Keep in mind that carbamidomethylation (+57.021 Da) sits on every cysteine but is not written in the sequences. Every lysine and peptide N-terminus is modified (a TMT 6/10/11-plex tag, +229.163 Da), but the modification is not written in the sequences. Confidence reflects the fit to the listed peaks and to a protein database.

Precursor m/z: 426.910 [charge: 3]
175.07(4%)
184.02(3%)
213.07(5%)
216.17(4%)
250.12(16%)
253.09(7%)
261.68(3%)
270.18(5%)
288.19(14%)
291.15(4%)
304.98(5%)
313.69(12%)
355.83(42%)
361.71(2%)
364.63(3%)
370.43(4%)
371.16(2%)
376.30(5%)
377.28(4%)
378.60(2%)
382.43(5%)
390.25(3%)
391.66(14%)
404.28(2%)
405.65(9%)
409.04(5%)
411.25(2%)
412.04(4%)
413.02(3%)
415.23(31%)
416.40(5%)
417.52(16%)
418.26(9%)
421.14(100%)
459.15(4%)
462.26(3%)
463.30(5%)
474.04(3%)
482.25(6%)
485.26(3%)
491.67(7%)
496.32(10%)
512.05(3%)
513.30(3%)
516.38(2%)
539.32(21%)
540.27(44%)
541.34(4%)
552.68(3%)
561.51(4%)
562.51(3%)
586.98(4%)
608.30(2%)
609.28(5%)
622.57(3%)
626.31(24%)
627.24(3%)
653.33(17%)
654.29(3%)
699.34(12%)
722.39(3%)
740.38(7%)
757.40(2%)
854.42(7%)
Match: FYLSNHLR 99%
Mods: only the fixed ones
Formula: C57[13C]4H92N15[15N]O14
Monoisotopic mass: 1277.7083 Da
Explained intensity: 47%
Bonds covered: 6 of 7
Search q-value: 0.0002
Organism: Homo sapiens
Peak identities: {"421.14": "prec-H2O 3+", "540.27": "b(2)", "626.31": "y(5)", "539.32": "y(4)", "653.33": "b(3)", "288.19": "y(2)", "313.69": "y(5) 2+", "496.32": "b(6) 2+", "740.38": "b(4)", "854.42": "b(5)", "175.07": "y(1)", "541.34": "b(2) 13C", "627.24": "y(5) 13C", "654.29": "b(3) 13C"}

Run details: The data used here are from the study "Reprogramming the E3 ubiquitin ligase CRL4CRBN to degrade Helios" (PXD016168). This one is from Homo sapiens. Conditions of this sample: run type: fraction series; strain: Jurkat; material: cells; health: T-cell acute lymphoblastic leukemia cell line; time: 4 hours; tmt channels: vehicle (DMSO) x3, ALV1 1 µM, ALV2 1 µM; fraction: 4. Enzyme used for proteolysis: trypsin. MS/MS on Orbitrap Fusion Lumos, fragmentation by CID. Low-resolution MS/MS; allow 0.5 m/z on fragment masses.